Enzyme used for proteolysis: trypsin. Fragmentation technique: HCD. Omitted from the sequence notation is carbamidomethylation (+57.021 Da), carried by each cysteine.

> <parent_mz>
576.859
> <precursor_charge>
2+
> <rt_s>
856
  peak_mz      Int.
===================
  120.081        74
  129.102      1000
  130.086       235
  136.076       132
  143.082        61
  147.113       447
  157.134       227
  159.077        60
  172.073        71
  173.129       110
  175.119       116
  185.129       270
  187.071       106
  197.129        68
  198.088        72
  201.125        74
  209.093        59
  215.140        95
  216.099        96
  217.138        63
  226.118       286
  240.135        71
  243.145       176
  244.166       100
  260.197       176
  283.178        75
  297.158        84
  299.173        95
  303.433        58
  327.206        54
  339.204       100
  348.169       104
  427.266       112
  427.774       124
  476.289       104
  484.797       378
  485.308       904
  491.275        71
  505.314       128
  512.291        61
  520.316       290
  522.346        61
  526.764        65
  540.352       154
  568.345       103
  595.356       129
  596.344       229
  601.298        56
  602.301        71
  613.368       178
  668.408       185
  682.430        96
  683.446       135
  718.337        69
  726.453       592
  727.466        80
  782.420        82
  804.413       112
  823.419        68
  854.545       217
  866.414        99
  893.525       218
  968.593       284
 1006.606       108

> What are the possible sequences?
LANQIKPGAIK (0.99)

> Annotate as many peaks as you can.
129.102 = y1-H2O, 485.308 = y5, 147.113 = y1, 484.797 = y9^2, 520.316 = y10^2, 226.118 = internal-PGA, 968.593 = y9, 185.129 = b2, 130.086 = y1-NH3, 157.134 = a2, 893.525 = b9, 854.545 = y8, 668.408 = b6, 260.197 = y2, 427.774 = y8^2, 1006.606 = b10, 476.289 = y9-NH3^2, 568.345 = p-NH3^2, 339.204 = internal-PGAI, 299.173 = b3, 283.178 = internal-KPG

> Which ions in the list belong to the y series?
y1, y2, y5, y8, y9 and y10.

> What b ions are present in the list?
b2, b3, b6, b9 and b10.